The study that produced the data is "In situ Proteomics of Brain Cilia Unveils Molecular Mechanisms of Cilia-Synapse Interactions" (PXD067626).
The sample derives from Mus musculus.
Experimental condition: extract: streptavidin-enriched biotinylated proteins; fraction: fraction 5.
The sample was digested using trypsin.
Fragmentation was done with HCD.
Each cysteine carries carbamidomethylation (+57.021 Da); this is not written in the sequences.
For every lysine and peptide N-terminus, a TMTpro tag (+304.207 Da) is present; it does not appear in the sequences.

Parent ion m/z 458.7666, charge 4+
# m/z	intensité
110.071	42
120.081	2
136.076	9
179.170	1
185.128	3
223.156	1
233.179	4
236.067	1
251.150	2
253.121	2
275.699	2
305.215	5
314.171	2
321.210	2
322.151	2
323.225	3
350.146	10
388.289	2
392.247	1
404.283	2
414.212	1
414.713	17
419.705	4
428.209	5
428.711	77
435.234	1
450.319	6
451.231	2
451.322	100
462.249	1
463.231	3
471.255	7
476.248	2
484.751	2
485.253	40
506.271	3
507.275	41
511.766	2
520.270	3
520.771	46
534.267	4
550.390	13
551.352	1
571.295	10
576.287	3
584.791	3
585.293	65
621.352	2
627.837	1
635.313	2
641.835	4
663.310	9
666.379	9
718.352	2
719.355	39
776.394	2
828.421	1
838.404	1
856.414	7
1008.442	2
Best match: SDPDHLAELVK
Confidence in the match: near certain
PTMs: only the fixed ones
Monoisotopic mass: 1831.0337 Da
Explained intensity: 83%
Species: Mus musculus
Observed mass: 1831.037 Da
Annotation:
110.071,imm H
185.128,internal LA
223.156,internal HL-CO
251.150,internal HL
275.699,y2^2+
305.215,intact tag
314.171,internal LAE
350.146,internal PDH
392.247,b1
419.705,b5-H2O^2+
428.711,b5^2+
451.231,internal HLAE
451.322,y1
463.231,internal PDHL
476.248,b6-H2O^2+
485.253,b6^2+
507.275,b2
511.766,b7-H2O^2+
520.771,b7^2+
534.267,internal PDHLA
550.390,y2
576.287,b8-H2O^2+
585.293,b8^2+
641.835,b9^2+
663.310,internal PDHLAE
719.355,b4
828.421,a5
838.404,b5-H2O
856.414,b5